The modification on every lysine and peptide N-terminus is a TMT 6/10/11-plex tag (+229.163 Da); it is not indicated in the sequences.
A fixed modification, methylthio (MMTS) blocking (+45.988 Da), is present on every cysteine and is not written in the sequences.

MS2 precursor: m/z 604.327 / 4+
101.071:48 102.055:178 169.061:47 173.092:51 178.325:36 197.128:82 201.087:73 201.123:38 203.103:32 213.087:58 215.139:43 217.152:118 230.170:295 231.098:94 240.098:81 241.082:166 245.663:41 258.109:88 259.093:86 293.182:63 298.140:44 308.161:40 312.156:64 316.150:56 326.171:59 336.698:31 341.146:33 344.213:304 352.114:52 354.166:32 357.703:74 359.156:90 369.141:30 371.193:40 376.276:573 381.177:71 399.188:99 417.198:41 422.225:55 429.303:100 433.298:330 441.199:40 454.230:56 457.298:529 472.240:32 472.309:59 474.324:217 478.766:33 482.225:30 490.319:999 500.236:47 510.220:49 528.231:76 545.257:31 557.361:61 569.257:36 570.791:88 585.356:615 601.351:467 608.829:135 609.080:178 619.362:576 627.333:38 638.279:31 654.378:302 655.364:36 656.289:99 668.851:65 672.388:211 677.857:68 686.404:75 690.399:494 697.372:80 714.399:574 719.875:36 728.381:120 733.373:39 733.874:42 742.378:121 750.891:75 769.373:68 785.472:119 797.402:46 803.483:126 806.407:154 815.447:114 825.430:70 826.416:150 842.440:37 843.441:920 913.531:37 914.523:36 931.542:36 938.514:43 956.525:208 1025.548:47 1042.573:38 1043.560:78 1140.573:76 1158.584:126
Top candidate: NLQQ(-nh3)EISDLTEQIAEGGK
P(correct): 55%
Other candidates: NLQEQ(-nh3)ISDLTEQIAEGGK (20%); another sequence or form (25%)
Fragment matches under the best match:
ion	m/z
immonium Q	101.071
immonium E	102.055
int AE-CO	173.092
int LT-H2O	197.128
int AE	201.087
int IS	201.123
int TE-CO	203.103
int Q(-nh3)E-CO	213.087
int LT	215.139
y2^2+	217.152
whole tag	230.170
int TE	231.098
int QQ(-nh3)	240.098
int Q(-nh3)E	241.082
y3^2+	245.663
int EQ	258.109
int ISD-H2O	298.140
int ISD	316.150
y5-H2O^2+	336.698
int TEQ-H2O	341.146
b1	344.213
int Q(-nh3)EI	354.166
int TEQ	359.156
int QQ(-nh3)E	369.141
int EQI	371.193
y1	376.276
int SDLT	417.198
a2	429.303
y2	433.298
int Q(-nh3)EIS	441.199
b2	457.298
int LTEQ	472.240
y3-H2O	472.309
int LQQ(-nh3)E	482.225
y3	490.319
a3	557.361
b3	585.356
y4-H2O	601.351
y4	619.362
y5-H2O	672.388
y5	690.399
y6-H2O	785.472
y6	803.483
b5	825.430
y7-H2O	913.531
y7-NH3	914.523
y7	931.542
b6	938.514
b7	1025.548
y8-H2O	1042.573
y8-NH3	1043.560
b8	1140.573

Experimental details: Source species: Mus musculus. Sample details: strain: C57BL/6J; material: quadriceps muscle; extract: TiO2 phosphopeptide enrichment (acetyl-lysine flow-through); sex: male; mixed groups: young, aged, aged + Corylin, pooled reference. Peptides were produced with trypsin as the protease. Recorded on Orbitrap Fusion Lumos.